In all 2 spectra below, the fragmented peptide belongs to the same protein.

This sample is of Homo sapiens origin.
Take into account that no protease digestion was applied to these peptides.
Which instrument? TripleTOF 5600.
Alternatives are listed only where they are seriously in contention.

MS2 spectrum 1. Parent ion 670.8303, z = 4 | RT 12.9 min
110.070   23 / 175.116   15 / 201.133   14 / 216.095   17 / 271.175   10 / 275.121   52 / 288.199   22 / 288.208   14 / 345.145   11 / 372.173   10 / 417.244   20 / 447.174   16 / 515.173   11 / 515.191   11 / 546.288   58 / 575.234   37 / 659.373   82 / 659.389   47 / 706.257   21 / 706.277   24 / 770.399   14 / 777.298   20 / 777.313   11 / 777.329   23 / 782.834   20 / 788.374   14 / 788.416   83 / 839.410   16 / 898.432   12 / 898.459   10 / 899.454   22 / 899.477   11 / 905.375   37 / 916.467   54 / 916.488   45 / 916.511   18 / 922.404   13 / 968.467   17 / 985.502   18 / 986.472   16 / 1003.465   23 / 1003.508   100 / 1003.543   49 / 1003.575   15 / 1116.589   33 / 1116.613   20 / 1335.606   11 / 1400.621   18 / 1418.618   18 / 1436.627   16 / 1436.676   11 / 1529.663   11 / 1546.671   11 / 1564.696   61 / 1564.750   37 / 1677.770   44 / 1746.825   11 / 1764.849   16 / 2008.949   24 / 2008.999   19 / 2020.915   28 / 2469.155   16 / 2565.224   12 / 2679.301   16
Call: HHGDQMAQKSQSTQISQELEELR, 0.99
Peak identities:
110.070   23 = immonium H / 175.116   15 = y1 / 201.133   14 = ? / 216.095   17 = SQ internal / 271.175   10 = y2-NH3 / 275.121   52 = b2 / 288.199   22 = y2 / 288.208   14 = ? / 345.145   11 = SQE internal / 372.173   10 = ELE internal / 417.244   20 = y3 / 447.174   16 = b4 / 515.173   11 = ? / 515.191   11 = ? / 546.288   58 = y4 / 575.234   37 = b5 / 659.373   82 = y5 / 659.389   47 = ? / 706.257   21 = ? / 706.277   24 = b6 / 770.399   14 = y6-H2O / 777.298   20 = ? / 777.313   11 = b7 / 777.329   23 = ? / 782.834   20 = b14(2+) / 788.374   14 = ? / 788.416   83 = y6 / 839.410   16 = b15(2+) / 898.432   12 = ? / 898.459   10 = y7-H2O / 899.454   22 = y7-NH3 / 899.477   11 = y7-H2O 13C / 905.375   37 = b8 / 916.467   54 = y7 / 916.488   45 = ? / 916.511   18 = ? / 922.404   13 = ? / 968.467   17 = ? / 985.502   18 = y8-H2O / 986.472   16 = y8-NH3 / 1003.465   23 = ? / 1003.508   100 = y8 / 1003.543   49 = ? / 1003.575   15 = ? / 1116.589   33 = y9 / 1116.613   20 = ? / 1335.606   11 = b12 / 1400.621   18 = ? / 1418.618   18 = b13-H2O / 1436.627   16 = b13 / 1436.676   11 = ? / 1529.663   11 = ? / 1546.671   11 = b14-H2O / 1564.696   61 = b14 / 1564.750   37 = ? / 1677.770   44 = b15 / 1746.825   11 = b16-H2O / 1764.849   16 = b16 / 2008.949   24 = ? / 2008.999   19 = ? / 2020.915   28 = ? / 2469.155   16 = ? / 2565.224   12 = ? / 2679.301   16 = ?

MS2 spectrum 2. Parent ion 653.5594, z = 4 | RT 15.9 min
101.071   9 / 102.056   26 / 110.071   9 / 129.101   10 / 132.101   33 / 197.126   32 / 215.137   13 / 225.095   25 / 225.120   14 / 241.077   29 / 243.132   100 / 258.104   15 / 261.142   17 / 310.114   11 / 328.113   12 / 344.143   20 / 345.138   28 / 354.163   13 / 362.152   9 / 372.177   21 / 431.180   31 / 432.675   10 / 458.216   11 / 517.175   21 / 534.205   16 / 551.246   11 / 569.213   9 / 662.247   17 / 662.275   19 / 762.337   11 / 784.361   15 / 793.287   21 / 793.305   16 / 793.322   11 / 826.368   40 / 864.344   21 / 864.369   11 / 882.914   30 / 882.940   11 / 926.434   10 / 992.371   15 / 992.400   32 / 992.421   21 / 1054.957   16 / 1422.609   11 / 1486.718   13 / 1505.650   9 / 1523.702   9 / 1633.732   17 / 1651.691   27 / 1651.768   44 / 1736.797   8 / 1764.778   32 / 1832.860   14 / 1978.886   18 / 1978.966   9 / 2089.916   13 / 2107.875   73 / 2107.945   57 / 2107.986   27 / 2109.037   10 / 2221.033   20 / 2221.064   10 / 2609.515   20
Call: SHHGDQMAQKSQSTQISQELEEL, 0.99
Peak identities:
101.071   9 = immonium Q / 102.056   26 = immonium E / 110.071   9 = immonium H / 129.101   10 = ? / 132.101   33 = y1 / 197.126   32 = ? / 215.137   13 = ? / 225.095   25 = b2 / 225.120   14 = ? / 241.077   29 = ? / 243.132   100 = y2-H2O / 258.104   15 = QE internal / 261.142   17 = y2 / 310.114   11 = HGD internal / 328.113   12 = ? / 344.143   20 = b3-H2O / 345.138   28 = SQE internal / 354.163   13 = ? / 362.152   9 = b3 / 372.177   21 = y3-H2O / 431.180   31 = ? / 432.675   10 = b8(2+) / 458.216   11 = ? / 517.175   21 = ? / 534.205   16 = b5 / 551.246   11 = b15(3+) / 569.213   9 = ? / 662.247   17 = ? / 662.275   19 = b6 / 762.337   11 = b14(2+) / 784.361   15 = b21(3+) / 793.287   21 = ? / 793.305   16 = b7 / 793.322   11 = ? / 826.368   40 = b15(2+) / 864.344   21 = b8 / 864.369   11 = ? / 882.914   30 = b16(2+) / 882.940   11 = ? / 926.434   10 = b17(2+) / 992.371   15 = ? / 992.400   32 = b9 / 992.421   21 = ? / 1054.957   16 = b19(2+) / 1422.609   11 = b13 / 1486.718   13 = ? / 1505.650   9 = b14-H2O / 1523.702   9 = b14 / 1633.732   17 = b15-H2O / 1651.691   27 = b15 / 1651.768   44 = ? / 1736.797   8 = a16 / 1764.778   32 = b16 / 1832.860   14 = ? / 1978.886   18 = ? / 1978.966   9 = ? / 2089.916   13 = ? / 2107.875   73 = ? / 2107.945   57 = ? / 2107.986   27 = ? / 2109.037   10 = ? / 2221.033   20 = ? / 2221.064   10 = ? / 2609.515   20 = ?

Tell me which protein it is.
Low affinity immunoglobulin epsilon Fc receptor (FCER2, P06734).

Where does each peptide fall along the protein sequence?
SHHGDQMAQKSQSTQISQELEEL (73-95), HHGDQMAQKSQSTQISQELEELR (74-96).

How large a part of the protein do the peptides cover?
Covered: 24 of 321 residues = 7%.